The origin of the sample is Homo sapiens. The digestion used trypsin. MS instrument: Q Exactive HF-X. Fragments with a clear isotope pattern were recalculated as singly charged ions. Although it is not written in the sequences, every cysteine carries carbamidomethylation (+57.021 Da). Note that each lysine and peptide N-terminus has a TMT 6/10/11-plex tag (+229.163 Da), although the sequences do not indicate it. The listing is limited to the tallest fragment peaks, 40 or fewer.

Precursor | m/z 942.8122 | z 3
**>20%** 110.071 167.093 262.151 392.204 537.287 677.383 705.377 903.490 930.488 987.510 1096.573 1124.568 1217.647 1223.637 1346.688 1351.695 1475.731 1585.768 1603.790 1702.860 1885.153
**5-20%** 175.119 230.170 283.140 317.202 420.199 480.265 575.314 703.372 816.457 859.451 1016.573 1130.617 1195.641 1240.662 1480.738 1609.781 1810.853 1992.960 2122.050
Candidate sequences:
  SYGPAPGAGHVQEESNLSLQALESR 0.99
Calculated mass: 2825.4147 Da
Error: +0.0 ppm
Bonds covered: 20 of 24
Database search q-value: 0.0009
Source protein: Aminoacyl tRNA synthase complex-interacting multifunctional protein 2 (AIMP2, Q13155)
Protein positions: 34-58
Explained peaks: 110.07 imm H | 175.12 y1 | 230.17 tag ion | 262.15 y2 | 283.14 internal PGAG | 317.20 b1 | 420.20 internal PGAGH | 480.27 b2 | 537.29 b3 | 575.31 y5 | 677.38 a5 | 703.37 y6 | 705.38 b5 | 816.46 y7 | 859.45 b7 | 903.49 y8 | 930.49 b8 | 987.51 b9 | 1016.57 y9 | 1096.57 a10 | 1124.57 b10 | 1130.62 y10 | 1195.64 a11 | 1217.65 y11 | 1223.64 b11 | 1346.69 y12 | 1351.70 b12 | 1475.73 y13 | 1480.74 b13 | 1585.77 y14-H2O | 1603.79 y14 | 1609.78 b14 | 1702.86 y15 | 1810.85 b16 | 1992.96 b18-H2O | 2122.05 y20